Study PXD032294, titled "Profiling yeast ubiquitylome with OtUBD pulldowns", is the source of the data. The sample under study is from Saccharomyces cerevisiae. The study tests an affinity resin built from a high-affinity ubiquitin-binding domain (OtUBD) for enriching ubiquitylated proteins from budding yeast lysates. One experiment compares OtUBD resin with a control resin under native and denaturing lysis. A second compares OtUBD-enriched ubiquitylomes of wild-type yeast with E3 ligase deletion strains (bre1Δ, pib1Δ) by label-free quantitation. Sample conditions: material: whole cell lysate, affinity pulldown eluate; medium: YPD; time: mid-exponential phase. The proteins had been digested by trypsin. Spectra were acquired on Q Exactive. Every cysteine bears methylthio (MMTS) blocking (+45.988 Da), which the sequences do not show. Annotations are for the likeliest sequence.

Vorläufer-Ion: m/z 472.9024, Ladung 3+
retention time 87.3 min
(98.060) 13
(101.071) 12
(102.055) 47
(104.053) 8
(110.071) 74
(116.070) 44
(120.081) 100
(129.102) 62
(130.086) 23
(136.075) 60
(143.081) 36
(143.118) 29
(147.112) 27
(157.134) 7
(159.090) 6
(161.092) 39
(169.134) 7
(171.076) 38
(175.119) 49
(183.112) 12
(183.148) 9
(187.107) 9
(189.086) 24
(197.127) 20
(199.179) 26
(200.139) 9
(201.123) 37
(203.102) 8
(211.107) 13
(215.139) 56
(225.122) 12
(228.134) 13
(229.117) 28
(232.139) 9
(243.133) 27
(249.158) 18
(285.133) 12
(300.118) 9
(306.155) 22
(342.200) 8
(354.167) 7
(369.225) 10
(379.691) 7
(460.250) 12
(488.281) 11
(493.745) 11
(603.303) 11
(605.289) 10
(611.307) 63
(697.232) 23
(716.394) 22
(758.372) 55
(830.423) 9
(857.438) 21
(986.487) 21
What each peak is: 175.119 [y1 +R]; 306.155 [y2 +M]; 611.307 [y5 +HPA]; 758.372 [y6 +F]; 379.691 [y6²⁺]; 857.438 [y7 +V]; 986.487 [y8 +E]; 493.745 [y8²⁺]; 189.086 [b2 +ST]; 229.117 [y4-NH3²⁺]; 171.076 [b2-H2O]; 300.118 [b3-H2O]; 161.092 [a2]; 215.139 [int. EI-CO]; 225.122 [int. EI-H2O]; 243.133 [int. EI]; 285.133 [int. FH]; 342.200 [int. IEV]; 102.055 [Imm-E]; 104.053 [Imm-M]; 110.071 [Imm-H]; 120.081 [Imm-F]
Leading candidate: STEIEVFHPAMR
Conf.: 0.99
PTMs: none
Calculated mass: 1415.6867 Da
Precursor mass error: -1.0 ppm
Share of listed intensity explained: 54%
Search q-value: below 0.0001
Protein's organism: Saccharomyces cerevisiae
Measured neutral mass: 1415.685 Da
Residues whose order the peaks leave open: S1-T2, E3-I4, H8-A10